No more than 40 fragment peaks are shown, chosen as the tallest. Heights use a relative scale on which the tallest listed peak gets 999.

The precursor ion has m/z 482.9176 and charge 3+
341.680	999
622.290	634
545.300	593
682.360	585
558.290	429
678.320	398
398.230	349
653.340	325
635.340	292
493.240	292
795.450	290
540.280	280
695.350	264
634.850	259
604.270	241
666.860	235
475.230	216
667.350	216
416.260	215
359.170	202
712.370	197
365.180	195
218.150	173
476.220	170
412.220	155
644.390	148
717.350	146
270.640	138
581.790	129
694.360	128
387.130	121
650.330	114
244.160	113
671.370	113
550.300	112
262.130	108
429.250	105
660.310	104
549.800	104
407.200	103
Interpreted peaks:
y_2 +AK 218.150
y_3 +M(ox) 365.180
y_4 +Q 493.240
y_5 +E 622.290
y_10^2 581.790
y_12^2 +GI 666.860
b_7 712.370
y_4-H2O 475.230
y_4-NH3 476.220
y_5-H2O 604.270
y_6-CH4SO 671.370
y_6-H2O 717.350
y_10-CH4SO^2 549.800
y_12-CH4SO^2 634.850
b_7-H2O 694.360
b_7-NH3 695.350
y_10-CH4SO^2 iso1 550.300
Peptide call: NGIRPSSLEQM(ox)AK
Posterior probability: 99%
Mods: oxidation on M11
Intensity explained: 36%
Bond coverage: 7 of 12
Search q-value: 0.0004
Protein match: Trifunctional enzyme subunit beta, mitochondrial (Hadhb, Q60587)
Residues: 280-292
Neutral mass: 1445.731 Da
Termini: one end was not made by the enzyme

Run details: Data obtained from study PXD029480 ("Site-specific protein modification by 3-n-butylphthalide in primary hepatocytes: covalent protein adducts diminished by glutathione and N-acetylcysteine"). The origin of the sample is Rattus norvegicus. The protein sample was treated with trypsin for digestion. Acquired on Q Exactive HF-X.